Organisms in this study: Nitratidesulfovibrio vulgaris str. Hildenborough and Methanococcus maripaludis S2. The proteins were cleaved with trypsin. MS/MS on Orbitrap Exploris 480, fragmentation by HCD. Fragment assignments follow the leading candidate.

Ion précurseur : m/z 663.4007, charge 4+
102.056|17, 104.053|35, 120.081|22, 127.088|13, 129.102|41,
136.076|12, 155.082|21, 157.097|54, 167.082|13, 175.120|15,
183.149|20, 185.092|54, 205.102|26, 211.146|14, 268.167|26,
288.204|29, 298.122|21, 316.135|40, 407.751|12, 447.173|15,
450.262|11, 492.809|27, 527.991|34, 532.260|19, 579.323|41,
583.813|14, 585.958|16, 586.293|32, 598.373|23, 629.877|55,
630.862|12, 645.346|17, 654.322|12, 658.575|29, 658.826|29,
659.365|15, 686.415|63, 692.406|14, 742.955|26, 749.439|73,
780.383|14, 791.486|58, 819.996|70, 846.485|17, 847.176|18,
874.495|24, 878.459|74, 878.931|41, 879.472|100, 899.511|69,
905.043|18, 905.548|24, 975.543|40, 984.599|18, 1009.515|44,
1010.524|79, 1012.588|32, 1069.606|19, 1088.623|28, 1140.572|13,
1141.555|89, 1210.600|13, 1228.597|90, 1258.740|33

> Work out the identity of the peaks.
ion	m/z
y15++	819.996
b8	899.511
y12++	686.415
y14++	791.486
y11++	629.877
y8	975.543
y14+++	527.991
y11	1258.740
b9	1012.588
y2	288.204
y9	1088.623
int(IGP)	268.167
y13++	742.955
y7	874.495
y17++ isotope	905.548
b5	598.373
F immonium	120.081
b10	1069.606
a9	984.599
y17++	905.043
E immonium	102.056
y23+++	846.485
y1	175.120
y5	659.365
b8++	450.262

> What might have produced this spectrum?
LSLRQPFGIGPIIGLITSKELEIR, 99%

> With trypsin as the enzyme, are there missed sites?
2, located after R4 and K19.

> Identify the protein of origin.
A-type ATP synthase subunit C (atpC, Q6LYE9, Methanococcus maripaludis), residues 344 to 367.